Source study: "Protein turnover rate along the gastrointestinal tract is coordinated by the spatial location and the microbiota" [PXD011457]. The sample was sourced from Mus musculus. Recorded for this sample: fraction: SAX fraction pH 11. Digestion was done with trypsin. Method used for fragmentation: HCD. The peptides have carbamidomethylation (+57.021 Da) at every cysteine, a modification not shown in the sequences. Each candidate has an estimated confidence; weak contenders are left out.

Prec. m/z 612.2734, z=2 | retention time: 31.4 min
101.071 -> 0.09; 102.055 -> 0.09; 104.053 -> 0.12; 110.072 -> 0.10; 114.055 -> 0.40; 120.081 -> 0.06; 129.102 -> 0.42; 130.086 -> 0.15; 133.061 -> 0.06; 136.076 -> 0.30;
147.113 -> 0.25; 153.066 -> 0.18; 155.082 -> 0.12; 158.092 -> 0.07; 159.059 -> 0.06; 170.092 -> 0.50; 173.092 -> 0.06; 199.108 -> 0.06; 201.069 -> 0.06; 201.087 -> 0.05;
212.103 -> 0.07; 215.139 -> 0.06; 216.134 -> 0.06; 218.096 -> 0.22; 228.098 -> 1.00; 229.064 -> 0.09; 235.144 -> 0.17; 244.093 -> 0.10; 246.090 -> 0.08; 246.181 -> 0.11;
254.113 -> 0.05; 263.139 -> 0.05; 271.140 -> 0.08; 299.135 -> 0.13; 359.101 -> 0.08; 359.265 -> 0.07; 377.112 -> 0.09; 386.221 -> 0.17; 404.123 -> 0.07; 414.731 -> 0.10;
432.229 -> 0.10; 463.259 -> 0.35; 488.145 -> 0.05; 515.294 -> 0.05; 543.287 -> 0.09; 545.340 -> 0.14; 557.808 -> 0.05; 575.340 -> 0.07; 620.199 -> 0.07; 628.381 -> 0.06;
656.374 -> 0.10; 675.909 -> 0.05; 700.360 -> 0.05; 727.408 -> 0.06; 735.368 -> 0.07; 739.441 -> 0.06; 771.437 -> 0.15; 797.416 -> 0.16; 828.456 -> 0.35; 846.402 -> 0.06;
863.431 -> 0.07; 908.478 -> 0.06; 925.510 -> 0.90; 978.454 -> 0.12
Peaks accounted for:
147.113 → y1 +K
246.181 → y2 +V
359.265 → y3 +I
575.340 → y5 +SE
735.368 → y6 +C
863.431 → y7 +Q
978.454 → y8 +D
246.090 → b2 +NM
129.102 → y1-H2O
130.086 → y1-NH3
846.402 → y7-NH3
229.064 → b2-NH3
218.096 → a2
101.071 → Imm-Q
102.055 → Imm-E
104.053 → Imm-M
Sequence: NMDQCSEIVK (near certain, 99%)
Mods: only the fixed ones | Elemental formula: C48H82N14O19S2 | Bonds covered: 7 of 9 | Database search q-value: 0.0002 | Measured neutral mass: 1222.532 Da | Stretches of unproven order: N1-M2, S6-E7